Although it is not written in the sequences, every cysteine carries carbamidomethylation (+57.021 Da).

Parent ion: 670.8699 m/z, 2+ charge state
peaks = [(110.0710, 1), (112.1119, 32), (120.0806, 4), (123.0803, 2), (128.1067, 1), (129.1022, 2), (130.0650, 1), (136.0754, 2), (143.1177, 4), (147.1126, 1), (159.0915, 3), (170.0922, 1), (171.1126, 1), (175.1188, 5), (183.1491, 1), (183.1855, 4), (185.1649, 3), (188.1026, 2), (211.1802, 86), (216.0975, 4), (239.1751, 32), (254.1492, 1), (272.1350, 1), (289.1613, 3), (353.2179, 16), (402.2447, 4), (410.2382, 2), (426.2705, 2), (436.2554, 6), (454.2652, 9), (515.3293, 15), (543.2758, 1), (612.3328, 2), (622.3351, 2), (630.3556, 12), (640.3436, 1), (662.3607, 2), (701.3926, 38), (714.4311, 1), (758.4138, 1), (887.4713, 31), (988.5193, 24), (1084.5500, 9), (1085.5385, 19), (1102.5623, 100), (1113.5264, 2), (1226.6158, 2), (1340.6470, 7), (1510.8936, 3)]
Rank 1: (+26)-VINTWADIINR (more likely than not)
Neutral mass: 1339.725 Da
Interpreted peaks:
159.0915  imm. W
175.1188  y1+
188.1026  int NT-CO
211.1802  a2+
216.0975  int NT
239.1751  b2+
272.1350  y2-NH3+
289.1613  y2+
353.2179  b3+
402.2447  y3+
426.2705  a4+
436.2554  b4-H2O+
454.2652  b4+
515.3293  y4+
543.2758  y9-NH3++
622.3351  b5-H2O+
630.3556  y5+
640.3436  b5+
662.3607  prec-NH3++
701.3926  y6+
887.4713  y7+
988.5193  y8+
1084.5500  y9-H2O+
1085.5385  y9-NH3+
1102.5623  y9+

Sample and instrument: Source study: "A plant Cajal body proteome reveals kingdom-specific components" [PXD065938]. In terms of species, the sample is from Nicotiana benthamiana. Conditions of this sample: material: leaf nuclear fractions and isolated Cajal bodies; extract: fluorescence-activated sorted nuclei and particles, crosslink reversed; method: label-free, Orbitrap Exploris 480, top20 HCD; pooled peak list. Protease: trypsin. Peaks come from MaxQuant's processed lists, in which most multiply charged fragments are given as 1+.